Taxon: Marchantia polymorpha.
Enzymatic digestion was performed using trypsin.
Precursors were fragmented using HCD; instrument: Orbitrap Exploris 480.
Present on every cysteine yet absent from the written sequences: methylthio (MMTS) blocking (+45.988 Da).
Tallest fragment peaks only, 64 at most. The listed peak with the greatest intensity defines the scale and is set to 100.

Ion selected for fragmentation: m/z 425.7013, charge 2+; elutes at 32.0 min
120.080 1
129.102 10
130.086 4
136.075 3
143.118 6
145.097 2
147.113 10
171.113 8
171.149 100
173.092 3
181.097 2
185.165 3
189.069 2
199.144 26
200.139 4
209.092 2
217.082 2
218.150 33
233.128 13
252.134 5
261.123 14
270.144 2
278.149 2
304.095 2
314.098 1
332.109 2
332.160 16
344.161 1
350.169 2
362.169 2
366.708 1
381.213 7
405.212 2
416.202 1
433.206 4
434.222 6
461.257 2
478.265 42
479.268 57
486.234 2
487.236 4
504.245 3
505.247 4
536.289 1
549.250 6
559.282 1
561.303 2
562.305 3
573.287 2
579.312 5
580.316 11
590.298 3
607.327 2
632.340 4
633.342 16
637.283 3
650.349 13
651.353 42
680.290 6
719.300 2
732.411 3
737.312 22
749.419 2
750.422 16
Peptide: LGMDTDAK
Confidence: almost certain, 99%
Other candidates: none close
Theoretical neutral mass: 849.3902 Da
Mass error: -2.6 ppm
Intensity explained: 20%
Cleavages seen: 6 of 7
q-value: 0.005
Source protein: non-specific serine/threonine protein kinase (AXG93_723s1140, A0A176VD17)
Ions assigned:
ion	m/z
y(1) +K	147.11
y(2) +A	218.15
y(4) +TD	434.22
y(5) +D	549.25
y(6) +M	680.29
y(7) +G	737.31
b(2) +LG	171.11
y(1)-H2O	129.10
y(1)-NH3	130.09
y(2)-H2O	200.14
y(7)-H2O	719.30
a(2)	143.12
Looks chimeric with: VVATPYAK, charge 2, m/z 424.75; its peaks: b(2) 199.14, y(3) 381.21, y(4) 478.27, y(5) 579.31, y(6) 650.35, y(7) 749.42